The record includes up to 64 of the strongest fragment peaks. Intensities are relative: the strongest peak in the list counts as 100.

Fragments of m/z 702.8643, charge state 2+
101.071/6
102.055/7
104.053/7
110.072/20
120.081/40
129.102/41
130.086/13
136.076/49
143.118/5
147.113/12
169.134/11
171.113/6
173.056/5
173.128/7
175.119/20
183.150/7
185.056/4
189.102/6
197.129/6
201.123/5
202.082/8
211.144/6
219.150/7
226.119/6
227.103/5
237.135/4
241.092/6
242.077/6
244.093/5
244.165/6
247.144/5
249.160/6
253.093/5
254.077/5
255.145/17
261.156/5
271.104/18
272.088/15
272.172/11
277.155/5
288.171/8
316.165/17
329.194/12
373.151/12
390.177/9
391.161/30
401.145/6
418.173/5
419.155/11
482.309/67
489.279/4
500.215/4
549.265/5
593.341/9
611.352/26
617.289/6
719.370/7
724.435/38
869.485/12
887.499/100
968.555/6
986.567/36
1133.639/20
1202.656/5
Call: SN[Ammonia-loss]SFVYLEPLPR, probability 70%
Fragment matches: 102.055 imm(E), 120.081 imm(F), 136.076 imm(Y), 175.119 y1, 183.150 PL-CO internal, 185.056 b2, 211.144 PL internal, 219.150 FV-CO internal, 227.103 EP internal, 244.093 a3, 247.144 FV internal, 249.160 YL-CO internal, 254.077 b3-H2O, 255.145 y2-NH3, 272.088 b3, 272.172 y2, 277.155 YL internal, 391.161 a4, 401.145 b4-H2O, 419.155 b4, 482.309 y4, 500.215 b5-H2O, 593.341 y5-H2O, 611.352 y5, 724.435 y6, 869.485 y7-H2O, 887.499 y7, 968.555 y8-H2O, 986.567 y8, 1133.639 y9, 1202.656 y10-H2O

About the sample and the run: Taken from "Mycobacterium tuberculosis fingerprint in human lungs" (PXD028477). The study's record names Homo sapiens and Mycobacterium tuberculosis H37Rv. Proof-of-concept study testing whether pulmonary tuberculosis can be diagnosed from exhaled breath condensate (EBC) by detecting Mycobacterium tuberculosis lipids, lipoarabinomannan and proteins. Label-free proteomics compared individual EBCs from smear-positive adult TB patients and culture- or smear-positive children with healthy adults, healthy children and adults with bacterial pneumonia, and followed some children during anti-TB treatment. Sample details: material: exhaled breath condensate; extract: total protein, trypsin digest. Enzyme: trypsin. Run on Q Exactive HF-X.